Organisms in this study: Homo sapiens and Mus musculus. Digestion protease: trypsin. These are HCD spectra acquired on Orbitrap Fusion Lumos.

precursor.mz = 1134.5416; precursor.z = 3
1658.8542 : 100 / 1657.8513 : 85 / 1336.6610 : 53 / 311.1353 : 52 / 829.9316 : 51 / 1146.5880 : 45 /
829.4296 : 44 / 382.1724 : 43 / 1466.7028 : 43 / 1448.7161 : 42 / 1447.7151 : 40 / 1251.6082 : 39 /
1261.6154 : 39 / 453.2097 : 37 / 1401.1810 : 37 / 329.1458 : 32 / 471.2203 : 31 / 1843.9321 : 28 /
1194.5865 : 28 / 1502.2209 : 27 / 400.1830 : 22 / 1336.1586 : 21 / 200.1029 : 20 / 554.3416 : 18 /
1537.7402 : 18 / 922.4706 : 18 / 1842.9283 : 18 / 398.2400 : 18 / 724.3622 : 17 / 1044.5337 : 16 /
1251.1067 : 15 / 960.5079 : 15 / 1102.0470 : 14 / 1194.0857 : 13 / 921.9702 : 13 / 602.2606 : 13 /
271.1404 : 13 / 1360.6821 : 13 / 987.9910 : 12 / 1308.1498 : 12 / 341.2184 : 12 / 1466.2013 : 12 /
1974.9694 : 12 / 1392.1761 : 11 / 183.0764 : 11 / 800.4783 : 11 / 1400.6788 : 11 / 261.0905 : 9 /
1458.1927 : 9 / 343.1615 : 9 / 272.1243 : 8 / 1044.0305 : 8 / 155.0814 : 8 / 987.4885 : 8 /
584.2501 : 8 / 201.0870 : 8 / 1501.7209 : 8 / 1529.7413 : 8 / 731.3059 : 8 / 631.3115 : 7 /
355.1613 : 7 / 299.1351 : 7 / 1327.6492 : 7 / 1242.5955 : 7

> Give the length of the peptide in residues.
Peptide length = 31 residues.

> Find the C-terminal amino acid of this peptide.
The residue is lysine (K).

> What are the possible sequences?
EAQAAMEGLNGQDLMGQPISVDWC(+57.02)FVRGPPK
Certainty: very strong, 99%

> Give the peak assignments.
y3 (341.2184) | y4 (398.2400) | y5 (554.3416) | y7 (800.4783) | y8 (960.5079) | y9 (1146.5880) | y10 (1261.6154) | y10^2 (631.3115) | y11 (1360.6821) | y12 (1447.7151) | y12^2 (724.3622) | y14 (1657.8513) | y14^2 (829.4296) | y16 (1842.9283) | y16^2 (921.9702) | y17^2 (987.4885) | y18^2 (1044.0305) | y21^2 (1194.0857) | y22^2 (1251.1067) | y24^2 (1336.1586) | y25^2 (1400.6788) | y26^2 (1466.2013) | y27^2 (1501.7209) | b2 (201.0870) | b3 (329.1458) | b4 (400.1830) | b5 (471.2203) | b6 (602.2606) | b7 (731.3059) | y22-NH3^2 (1242.5955) | y24-NH3^2 (1327.6492) | y25-NH3^2 (1392.1761) | b2-H2O (183.0764) | b3-H2O (311.1353) | b4-H2O (382.1724) | b5-H2O (453.2097) | b6-H2O (584.2501) | int. GP (155.0814) | int. AQ (200.1029) | int. ME (261.0905) | int. AQA (271.1404) | y14^2 isotope (829.9316) | y16^2 isotope (922.4706) | y17^2 isotope (987.9910) | y18^2 isotope (1044.5337) | y21^2 isotope (1194.5865) | y22^2 isotope (1251.6082) | y24^2 isotope (1336.6610) | y12 isotope (1448.7161) | y27^2 isotope (1502.2209) | y14 isotope (1658.8542) | y16 isotope (1843.9321)